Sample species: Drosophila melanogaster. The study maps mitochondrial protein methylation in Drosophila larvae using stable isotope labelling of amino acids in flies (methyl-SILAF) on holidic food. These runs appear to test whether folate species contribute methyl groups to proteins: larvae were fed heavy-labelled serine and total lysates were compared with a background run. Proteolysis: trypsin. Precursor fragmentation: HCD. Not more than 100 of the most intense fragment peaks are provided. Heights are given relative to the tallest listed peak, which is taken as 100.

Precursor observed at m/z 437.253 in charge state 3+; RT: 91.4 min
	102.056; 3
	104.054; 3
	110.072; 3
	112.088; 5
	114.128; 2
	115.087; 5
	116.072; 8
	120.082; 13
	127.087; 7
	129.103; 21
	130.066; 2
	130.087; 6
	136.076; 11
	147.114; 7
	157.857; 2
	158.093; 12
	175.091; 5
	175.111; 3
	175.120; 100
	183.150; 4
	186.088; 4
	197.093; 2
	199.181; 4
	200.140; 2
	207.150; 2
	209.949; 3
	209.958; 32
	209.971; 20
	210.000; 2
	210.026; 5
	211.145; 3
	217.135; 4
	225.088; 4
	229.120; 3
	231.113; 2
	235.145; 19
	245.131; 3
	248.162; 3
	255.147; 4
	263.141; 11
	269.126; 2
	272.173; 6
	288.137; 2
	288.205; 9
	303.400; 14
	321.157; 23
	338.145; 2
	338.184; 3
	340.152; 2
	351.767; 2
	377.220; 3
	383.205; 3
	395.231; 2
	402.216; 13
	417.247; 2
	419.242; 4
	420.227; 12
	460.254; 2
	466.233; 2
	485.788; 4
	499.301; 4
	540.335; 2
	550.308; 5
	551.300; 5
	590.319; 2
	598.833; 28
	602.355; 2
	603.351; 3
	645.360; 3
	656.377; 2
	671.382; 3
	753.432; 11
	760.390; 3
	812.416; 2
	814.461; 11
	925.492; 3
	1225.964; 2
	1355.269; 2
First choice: LPERPAFNLPR
Reliability: 99%
Other possibilities: none
Formula: C60H96N18O15
Explained intensity: 38%
Cleavages seen: 8 of 10
Precursor neutral mass: 1308.737 Da
Order not shown by the fragments: P5-F7
Labelled peaks: 102.056 = immonium E, 112.088 = immonium R-NH3, 120.082 = immonium F, 158.093 = y1-NH3, 175.120 = y1, 183.150 = a2, 211.145 = b2, 255.147 = y2-NH3, 272.173 = y2, 383.205 = int PER, 485.788 = y8^2+, 499.301 = y4, 550.308 = y9^2+, 551.300 = int PERPA, 590.319 = y10-NH3^2+, 598.833 = y10^2+, 814.461 = y7, 925.492 = b8